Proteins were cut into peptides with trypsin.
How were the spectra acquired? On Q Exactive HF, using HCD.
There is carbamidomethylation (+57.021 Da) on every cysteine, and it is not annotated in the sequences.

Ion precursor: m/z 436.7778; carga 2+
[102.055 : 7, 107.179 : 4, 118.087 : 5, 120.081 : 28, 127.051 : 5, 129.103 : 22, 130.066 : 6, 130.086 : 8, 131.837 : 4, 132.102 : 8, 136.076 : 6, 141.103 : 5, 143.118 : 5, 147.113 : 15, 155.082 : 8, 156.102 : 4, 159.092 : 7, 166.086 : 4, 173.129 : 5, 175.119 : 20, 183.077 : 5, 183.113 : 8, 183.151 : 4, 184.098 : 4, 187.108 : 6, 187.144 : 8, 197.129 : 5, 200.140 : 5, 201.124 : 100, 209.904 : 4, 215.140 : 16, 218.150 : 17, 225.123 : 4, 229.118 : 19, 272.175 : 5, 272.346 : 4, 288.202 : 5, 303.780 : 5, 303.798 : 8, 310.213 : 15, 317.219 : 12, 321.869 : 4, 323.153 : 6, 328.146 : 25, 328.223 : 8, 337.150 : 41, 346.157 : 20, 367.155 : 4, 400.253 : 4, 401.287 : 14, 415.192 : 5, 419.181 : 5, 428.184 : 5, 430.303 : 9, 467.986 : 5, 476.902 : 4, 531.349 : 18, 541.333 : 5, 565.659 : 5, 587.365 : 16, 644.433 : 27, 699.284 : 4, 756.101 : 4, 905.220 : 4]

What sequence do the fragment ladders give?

The precursor is at m/z 436.7778, its charge is 2+, and its neutral mass is 871.541 Da.

With water plus a proton (19.018) as the starting point, the y ladder from the C-terminus reads:
y1 147.113: +128.095 = K
y2 218.150: +71.037 = A
y3 317.219: +99.069 = V
y4 430.303: +113.084 = L/I
y5 531.349: +101.046 = T
y6 644.433: +113.084 = L/I
Going from the last y ion to the whole peptide (MH+): 228.12 = a gap that fits D + L/I, or E + V (order open)

Combined: {228.12}LTLVAK. These steps give only the mass of each gap. L is written for L/I.

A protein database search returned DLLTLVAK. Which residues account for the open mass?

228.12: DL, 228.111 by calculation
Calculated mass 871.538 Da; observed 871.541 Da.

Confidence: confident
Fragment matches: {"129.103": "y1-H2O", "130.086": "y1-NH3", "147.113": "y1", "200.140": "y2-H2O", "201.124": "a2", "218.150": "y2", "229.118": "b2", "310.213": "LLT-H2O internal", "317.219": "y3", "328.223": "LLT internal", "430.303": "y4", "531.349": "y5", "644.433": "y6"}